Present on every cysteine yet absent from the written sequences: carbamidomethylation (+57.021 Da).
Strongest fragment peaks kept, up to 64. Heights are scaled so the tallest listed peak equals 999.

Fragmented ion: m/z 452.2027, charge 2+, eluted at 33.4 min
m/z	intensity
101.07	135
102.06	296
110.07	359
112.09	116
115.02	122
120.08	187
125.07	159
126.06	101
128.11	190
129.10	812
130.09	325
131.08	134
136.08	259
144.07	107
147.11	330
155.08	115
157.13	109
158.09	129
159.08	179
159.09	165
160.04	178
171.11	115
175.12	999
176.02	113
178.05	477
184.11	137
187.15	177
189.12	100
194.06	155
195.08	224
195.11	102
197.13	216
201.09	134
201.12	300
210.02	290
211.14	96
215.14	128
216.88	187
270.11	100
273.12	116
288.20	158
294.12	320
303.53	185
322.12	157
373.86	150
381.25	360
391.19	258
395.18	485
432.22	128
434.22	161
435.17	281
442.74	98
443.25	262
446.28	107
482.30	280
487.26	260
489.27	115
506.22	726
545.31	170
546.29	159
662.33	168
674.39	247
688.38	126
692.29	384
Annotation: 175.12 is y1 +R, 391.19 is y3 +TD, 506.22 is y4 +D, 692.29 is y5 +W, 395.18 is y6²⁺ +P, 158.09 is y1-NH3, 273.12 is y2-NH3, 195.08 is b2-NH3, 184.11 is a2, 112.09 is R-NH3 immonium, 159.09 is W immonium
Plausible peptides:
1. NPWDTDR - 98%
Modified residues: none | Molecular formula: C38H54N12O14 | Theoretical neutral mass: 902.3882 Da | Share of listed intensity explained: 26% | Cleavages seen: 5 of 6 | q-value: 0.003 | Precursor neutral mass: 902.391 Da

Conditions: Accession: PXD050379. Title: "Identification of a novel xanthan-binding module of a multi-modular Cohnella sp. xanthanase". Sample source (organism): Cohnella sp. Recorded for this sample: strain: 56 VKM B-36720; genome: JAZDQE000000000; material: culture supernatant (secretome); extract: in-gel tryptic digest. The enzyme used for digestion was trypsin. For these measurements the instrument was Q Exactive HF and fragmentation was done by HCD.